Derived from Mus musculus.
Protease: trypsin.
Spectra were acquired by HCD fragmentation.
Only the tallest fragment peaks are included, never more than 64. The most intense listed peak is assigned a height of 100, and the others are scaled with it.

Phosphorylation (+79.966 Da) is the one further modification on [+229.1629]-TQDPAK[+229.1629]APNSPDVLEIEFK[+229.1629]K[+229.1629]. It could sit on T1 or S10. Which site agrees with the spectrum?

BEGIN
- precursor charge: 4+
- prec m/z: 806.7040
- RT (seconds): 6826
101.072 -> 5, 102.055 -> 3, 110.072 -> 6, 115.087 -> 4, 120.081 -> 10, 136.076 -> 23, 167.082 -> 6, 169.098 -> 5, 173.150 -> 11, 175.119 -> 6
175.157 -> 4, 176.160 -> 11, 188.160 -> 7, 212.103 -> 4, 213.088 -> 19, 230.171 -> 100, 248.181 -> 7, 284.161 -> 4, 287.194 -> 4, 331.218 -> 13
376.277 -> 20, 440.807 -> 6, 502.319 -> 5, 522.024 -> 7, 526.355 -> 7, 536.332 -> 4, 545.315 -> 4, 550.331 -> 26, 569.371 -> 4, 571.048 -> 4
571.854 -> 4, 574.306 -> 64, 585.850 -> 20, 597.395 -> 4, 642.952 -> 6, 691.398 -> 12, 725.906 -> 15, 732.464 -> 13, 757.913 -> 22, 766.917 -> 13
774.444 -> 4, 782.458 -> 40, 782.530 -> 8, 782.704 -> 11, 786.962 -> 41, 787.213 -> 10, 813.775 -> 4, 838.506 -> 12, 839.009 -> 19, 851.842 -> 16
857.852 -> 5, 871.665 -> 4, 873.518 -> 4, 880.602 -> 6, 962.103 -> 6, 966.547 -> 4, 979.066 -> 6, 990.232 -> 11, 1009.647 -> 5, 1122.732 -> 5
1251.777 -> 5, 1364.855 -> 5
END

ion(s): b6++ at 550.331, b3+ at 574.306 and b7++ at 585.850 | fits: S10 | does not fit: T1. So it is S10: [+229.1629]-TQDPAK[+229.1629]APNS[+79.9663]PDVLEIEFK[+229.1629]K[+229.1629].

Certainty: 0.99
Peak annotations: imm Q 101.072, imm E 102.055, imm F 120.081, tag ion 230.171, b1+ 331.218, y1+ 376.277, y3++ 440.807, PAK[+229.1629] internal 526.355, b6++ 550.331, b3+ 574.306, b7++ 585.850, PAK[+229.1629]A internal 597.395, b9++ 691.398, b10-H3PO4++ 725.906, y8++ 732.464, y10++ 838.506, y10++ isotope 839.009, y3+ 880.602, y4+ 1009.647, y5+ 1122.732, y6+ 1251.777, y7+ 1364.855